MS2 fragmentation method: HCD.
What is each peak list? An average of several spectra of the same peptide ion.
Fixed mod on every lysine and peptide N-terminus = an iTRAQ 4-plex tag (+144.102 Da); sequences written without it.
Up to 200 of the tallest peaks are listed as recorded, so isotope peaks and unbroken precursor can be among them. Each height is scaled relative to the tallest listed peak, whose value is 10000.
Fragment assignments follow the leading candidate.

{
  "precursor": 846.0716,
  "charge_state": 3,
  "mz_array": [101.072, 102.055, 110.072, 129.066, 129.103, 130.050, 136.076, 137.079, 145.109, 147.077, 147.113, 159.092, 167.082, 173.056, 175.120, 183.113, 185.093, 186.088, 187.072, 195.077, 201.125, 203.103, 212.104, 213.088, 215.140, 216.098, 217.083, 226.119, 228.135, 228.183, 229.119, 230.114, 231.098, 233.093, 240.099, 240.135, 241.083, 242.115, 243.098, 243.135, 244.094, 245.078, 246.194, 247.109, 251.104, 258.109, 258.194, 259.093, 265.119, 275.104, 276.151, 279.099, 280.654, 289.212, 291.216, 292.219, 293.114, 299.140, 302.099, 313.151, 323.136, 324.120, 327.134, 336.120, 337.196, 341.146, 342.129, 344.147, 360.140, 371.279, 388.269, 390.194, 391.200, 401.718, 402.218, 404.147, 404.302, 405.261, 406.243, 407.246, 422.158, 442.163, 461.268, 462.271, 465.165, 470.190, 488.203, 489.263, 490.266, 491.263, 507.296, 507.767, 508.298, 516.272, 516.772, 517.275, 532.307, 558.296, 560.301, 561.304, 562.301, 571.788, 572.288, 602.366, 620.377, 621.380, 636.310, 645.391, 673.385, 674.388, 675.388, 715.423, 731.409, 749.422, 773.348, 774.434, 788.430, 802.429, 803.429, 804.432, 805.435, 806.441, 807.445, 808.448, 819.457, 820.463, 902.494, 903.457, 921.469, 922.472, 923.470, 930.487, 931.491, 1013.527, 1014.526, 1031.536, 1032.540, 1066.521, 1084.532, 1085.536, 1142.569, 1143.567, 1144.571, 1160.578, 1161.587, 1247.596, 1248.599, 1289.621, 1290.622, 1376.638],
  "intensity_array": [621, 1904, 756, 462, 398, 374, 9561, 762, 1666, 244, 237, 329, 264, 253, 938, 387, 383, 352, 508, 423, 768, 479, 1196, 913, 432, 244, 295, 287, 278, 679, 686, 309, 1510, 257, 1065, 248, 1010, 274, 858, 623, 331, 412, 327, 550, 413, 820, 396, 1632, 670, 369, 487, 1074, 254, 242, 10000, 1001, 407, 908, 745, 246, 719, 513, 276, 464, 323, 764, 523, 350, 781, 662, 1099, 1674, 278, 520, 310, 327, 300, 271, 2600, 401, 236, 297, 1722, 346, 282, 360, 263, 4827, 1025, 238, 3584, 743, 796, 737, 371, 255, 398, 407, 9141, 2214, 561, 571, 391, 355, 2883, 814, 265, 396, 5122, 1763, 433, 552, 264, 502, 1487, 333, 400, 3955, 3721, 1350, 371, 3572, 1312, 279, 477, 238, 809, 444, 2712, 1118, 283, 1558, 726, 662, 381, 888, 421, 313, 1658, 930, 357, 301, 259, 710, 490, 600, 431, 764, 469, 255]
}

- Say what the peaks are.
  291.22: y1 +K; 406.24: y2 +D; 507.30: y3 +T; 620.38: y4 +L; 749.42: y5 +E; 806.44: y6 +G; 921.47: y7 +D; 1084.53: y8 +Y; 1247.60: y9 +Y; 1376.64: y10 +E; 276.15: b1 +M; 390.19: b2 +N; 489.26: b3 +V; 560.30: b4 +A; 673.39: b5 +L; 802.43: b6 +E; 930.49: b7 +Q; 1031.54: b8 +T; 1160.58: b9 +E; 1289.62: b10 +E; 602.37: y4-H2O; 731.41: y5-H2O; 788.43: y6-H2O; 903.46: y7-H2O; 1066.52: y8-H2O; 1013.53: b8-H2O; 1142.57: b9-H2O; 461.27: a3; 532.31: a4; 645.39: a5; 774.43: a6; 902.49: a7; 173.06: internal-DG; 187.07: internal-GE; 203.10: internal-TE-CO; 212.10: internal-QT-H2O; 213.09: internal-TE-H2O; 215.14: internal-LT; 217.08: internal-TD; 230.11: internal-QT; 231.10: internal-TE; 240.10: internal-EQ-H2O; 241.08: internal-EE-H2O; 243.14: internal-LE; 251.10: internal-YD-CO; 258.11: internal-EQ; 259.09: internal-EE; 265.12: internal-EY-CO; 275.10: internal-EY-H2O; 279.10: internal-YD; 293.11: internal-EY; 299.14: internal-YY-CO; 302.10: internal-DGE; 327.13: internal-YY; 336.12: internal-YDG; 342.13: internal-TEE-H2O; 360.14: internal-TEE; 404.15: internal-EEY-H2O; 422.16: internal-EEY; 442.16: internal-YYD; 465.17: internal-YDGE; 488.20: internal-EQTE; 101.07: immonium Q; 102.06: immonium E; 136.08: immonium Y; 145.11: cleaved tag; 137.08: immonium Y isotope; 292.22: y1 isotope; 391.20: b2 isotope; 407.25: y2 isotope; 462.27: a3 isotope; 490.27: b3 isotope; 491.26: b3 2nd isotope; 508.30: y3 isotope; 561.30: b4 isotope; 562.30: b4 2nd isotope; 621.38: y4 isotope; 674.39: b5 isotope; 675.39: b5 2nd isotope; 803.43: b6 isotope; 804.43: b6 2nd isotope; 805.44: b6 3rd isotope; 807.45: y6 isotope; 808.45: y6 2nd isotope; 922.47: y7 isotope; 923.47: y7 2nd isotope; 931.49: b7 isotope; 1014.53: b8-H2O isotope; 1032.54: b8 isotope; 1085.54: y8 isotope; 1143.57: b9-H2O isotope; 1144.57: b9-H2O 2nd isotope; 1161.59: b9 isotope; 1248.60: y9 isotope; 1290.62: b10 isotope

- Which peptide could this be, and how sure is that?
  {"MNVALEQTEEYYDGELTDK": 0.99}

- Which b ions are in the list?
  b1, b2, b3, b4, b5, b6, b7, b8, b9 and b10.